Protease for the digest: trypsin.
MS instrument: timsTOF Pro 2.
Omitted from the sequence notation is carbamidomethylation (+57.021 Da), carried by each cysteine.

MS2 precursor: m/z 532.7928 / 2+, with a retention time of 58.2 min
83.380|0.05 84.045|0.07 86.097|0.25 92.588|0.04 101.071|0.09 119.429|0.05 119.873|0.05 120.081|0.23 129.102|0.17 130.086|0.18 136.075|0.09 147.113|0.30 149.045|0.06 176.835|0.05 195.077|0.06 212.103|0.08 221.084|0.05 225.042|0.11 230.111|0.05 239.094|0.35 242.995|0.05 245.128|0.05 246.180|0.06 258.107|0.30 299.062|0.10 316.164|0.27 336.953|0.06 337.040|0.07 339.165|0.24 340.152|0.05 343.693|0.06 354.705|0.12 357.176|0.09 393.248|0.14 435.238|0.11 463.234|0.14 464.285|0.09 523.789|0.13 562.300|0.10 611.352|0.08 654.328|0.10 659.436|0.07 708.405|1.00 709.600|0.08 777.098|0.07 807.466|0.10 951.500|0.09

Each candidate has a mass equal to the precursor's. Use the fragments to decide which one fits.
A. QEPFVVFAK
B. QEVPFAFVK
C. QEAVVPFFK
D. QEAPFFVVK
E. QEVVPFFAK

Selected: B, QEVPFAFVK.

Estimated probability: 99%
Ions assigned: 147.113 y1, 246.180 y2, 393.248 y3, 464.285 y4, 611.352 y5, 708.405 y6, 354.705 y6(2+), 807.466 y7, 258.107 b2, 357.176 b3, 129.102 y1-H2O, 130.086 y1-NH3, 339.165 b3-H2O, 340.152 b3-NH3, 654.328 b6-H2O, 101.071 a1, 230.111 a2, 523.789 prec-H2O(2+), 245.128 internal PF, 316.164 internal PFA, 463.234 internal PFAF, 562.300 internal PFAFV, 84.045 imm E-H2O, 120.081 imm F